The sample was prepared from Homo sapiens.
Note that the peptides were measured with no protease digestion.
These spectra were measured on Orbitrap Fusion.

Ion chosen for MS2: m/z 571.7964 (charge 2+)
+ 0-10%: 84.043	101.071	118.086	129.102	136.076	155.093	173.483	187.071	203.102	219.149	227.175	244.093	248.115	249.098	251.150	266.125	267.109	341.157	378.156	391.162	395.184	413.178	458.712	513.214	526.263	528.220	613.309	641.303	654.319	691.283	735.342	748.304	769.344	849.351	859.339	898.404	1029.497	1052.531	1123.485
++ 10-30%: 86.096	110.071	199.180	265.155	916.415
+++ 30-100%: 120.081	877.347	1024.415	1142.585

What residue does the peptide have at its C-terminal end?
The residue is alanine (A).

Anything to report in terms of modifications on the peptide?
Negative.

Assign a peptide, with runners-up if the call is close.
{"LLFDQLHEGA": "99%"}

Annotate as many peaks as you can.
84.04 Imm-E-H2O | 86.10 Imm-L/I | 101.07 Imm-Q | 110.07 Imm-H | 120.08 Imm-F | 199.18 a2 | 227.18 b2 | 391.16 internal-FDQ | 413.18 y4 | 458.71 y8++ | 526.26 y5 | 654.32 y6 | 769.34 y7 | 898.40 y8-H2O | 916.42 y8 | 1029.50 y9 | 1142.59 parent